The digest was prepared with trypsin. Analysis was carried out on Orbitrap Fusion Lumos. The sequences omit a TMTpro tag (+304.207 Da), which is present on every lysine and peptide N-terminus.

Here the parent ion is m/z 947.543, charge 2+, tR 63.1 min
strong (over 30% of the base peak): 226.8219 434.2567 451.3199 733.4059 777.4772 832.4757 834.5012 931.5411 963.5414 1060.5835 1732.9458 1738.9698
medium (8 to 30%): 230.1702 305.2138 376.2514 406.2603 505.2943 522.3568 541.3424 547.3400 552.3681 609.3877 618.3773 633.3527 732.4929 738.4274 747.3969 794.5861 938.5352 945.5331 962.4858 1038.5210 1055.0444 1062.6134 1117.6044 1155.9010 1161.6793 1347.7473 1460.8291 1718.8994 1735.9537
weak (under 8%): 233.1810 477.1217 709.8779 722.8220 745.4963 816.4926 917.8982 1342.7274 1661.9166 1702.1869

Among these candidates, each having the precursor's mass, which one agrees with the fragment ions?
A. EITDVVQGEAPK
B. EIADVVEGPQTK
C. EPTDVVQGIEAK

Answer B: EIADVVEGPQTK.

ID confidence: 99%
Ion assignments: intact tag 305.2138, a1 406.2603, b1 434.2567, y1 451.3199, b2 547.3400, y2 552.3681, b3 618.3773, b4 733.4059, y4 777.4772, y5-H2O 816.4926, b5 832.4757, y5 834.5012, b6 931.5411, prec-H2O++ 938.5352, y6-H2O 945.5331, y6 963.5414, b7 1060.5835, y7 1062.6134, b8 1117.6044, y8 1161.6793, b10 1342.7274, y10 1347.7473, y11 1460.8291